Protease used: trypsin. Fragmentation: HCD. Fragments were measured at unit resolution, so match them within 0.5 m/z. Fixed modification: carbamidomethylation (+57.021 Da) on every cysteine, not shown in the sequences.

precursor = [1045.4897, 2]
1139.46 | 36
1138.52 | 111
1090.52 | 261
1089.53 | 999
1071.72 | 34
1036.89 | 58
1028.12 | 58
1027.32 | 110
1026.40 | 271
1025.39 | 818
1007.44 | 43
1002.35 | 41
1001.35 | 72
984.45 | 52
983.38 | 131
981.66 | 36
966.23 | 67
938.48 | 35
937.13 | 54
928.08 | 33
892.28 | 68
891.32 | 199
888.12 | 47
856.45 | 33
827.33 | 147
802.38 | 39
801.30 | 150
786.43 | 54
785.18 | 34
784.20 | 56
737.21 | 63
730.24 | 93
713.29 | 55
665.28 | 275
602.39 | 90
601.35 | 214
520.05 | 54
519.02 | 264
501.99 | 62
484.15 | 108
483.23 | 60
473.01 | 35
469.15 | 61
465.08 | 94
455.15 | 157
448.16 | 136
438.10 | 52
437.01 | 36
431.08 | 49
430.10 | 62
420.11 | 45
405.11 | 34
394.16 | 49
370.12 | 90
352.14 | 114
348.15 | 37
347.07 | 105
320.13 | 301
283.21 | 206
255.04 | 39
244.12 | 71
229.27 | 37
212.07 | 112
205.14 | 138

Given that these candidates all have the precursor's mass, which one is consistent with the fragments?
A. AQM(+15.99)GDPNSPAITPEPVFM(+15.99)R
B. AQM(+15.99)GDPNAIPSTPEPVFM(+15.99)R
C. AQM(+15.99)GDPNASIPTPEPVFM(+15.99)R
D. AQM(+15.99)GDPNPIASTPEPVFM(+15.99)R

Final answer: C, AQM(+15.99)GDPNASIPTPEPVFM(+15.99)R. A count of matched b and y ions gives 7 for A, 8 for B, 12 for C and 8 for D.

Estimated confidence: almost certain
Fragment ions:
y9	1089.53
y5	665.28
b5	519.02
y9 13C	1090.52
y7	891.32
b8	801.30
b10-H2O	983.38
b3	347.07
b7	730.24
b10	1001.35
y7 13C	892.28
y3	469.15
b8-NH3	784.20
b7-NH3	713.29
y14 2+	786.43
b5 13C	520.05
b10 13C	1002.35
b8 13C	802.38
b8-NH3 13C	785.18